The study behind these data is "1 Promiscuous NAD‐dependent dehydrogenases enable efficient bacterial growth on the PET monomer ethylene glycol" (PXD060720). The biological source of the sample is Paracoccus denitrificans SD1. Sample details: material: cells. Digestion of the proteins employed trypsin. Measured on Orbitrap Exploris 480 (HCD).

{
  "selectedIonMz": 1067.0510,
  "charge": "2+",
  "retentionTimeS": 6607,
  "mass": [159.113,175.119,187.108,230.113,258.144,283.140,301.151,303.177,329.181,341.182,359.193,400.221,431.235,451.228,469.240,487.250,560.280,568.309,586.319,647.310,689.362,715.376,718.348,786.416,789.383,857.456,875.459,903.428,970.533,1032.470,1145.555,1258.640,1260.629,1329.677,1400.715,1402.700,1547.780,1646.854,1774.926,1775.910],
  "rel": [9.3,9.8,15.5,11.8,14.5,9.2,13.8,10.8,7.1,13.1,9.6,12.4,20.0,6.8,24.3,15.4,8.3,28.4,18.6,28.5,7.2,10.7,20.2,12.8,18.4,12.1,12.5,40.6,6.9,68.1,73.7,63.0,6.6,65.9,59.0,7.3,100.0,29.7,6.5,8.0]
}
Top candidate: SVATQVFAALLENAASEQGAR
Match probability: 99%
Other candidates: none
Modifications: none
Chemical formula: C91H149N27O32
Calculated monoisotopic mass: 2132.0862 Da
Bond coverage: 18 of 20
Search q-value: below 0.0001
Protein: ATP synthase gamma chain (atpG, A1B8N9)
Location: 226-246
Species: Paracoccus denitrificans
Neutral mass: 2132.087 Da
Order not fixed by the main ion series: S1-V2, G19-A20
Peak labels:
175.119	y1
303.177	y3
431.235	y4
560.280	y5
647.310	y6
718.348	y7
789.383	y8
903.428	y9
1032.470	y10
1145.555	y11
1258.640	y12
1329.677	y13
1400.715	y14
1547.780	y15
1646.854	y16
187.108	b2
258.144	b3
359.193	b4
487.250	b5
586.319	b6
875.459	b9
341.182	b4-H2O
469.240	b5-H2O
568.309	b6-H2O
715.376	b7-H2O
786.416	b8-H2O
857.456	b9-H2O
970.533	b10-H2O
159.113	a2
230.113	TQ internal
283.140	ATQ-H2O internal
301.151	ATQ internal
329.181	TQV internal
400.221	VATQ internal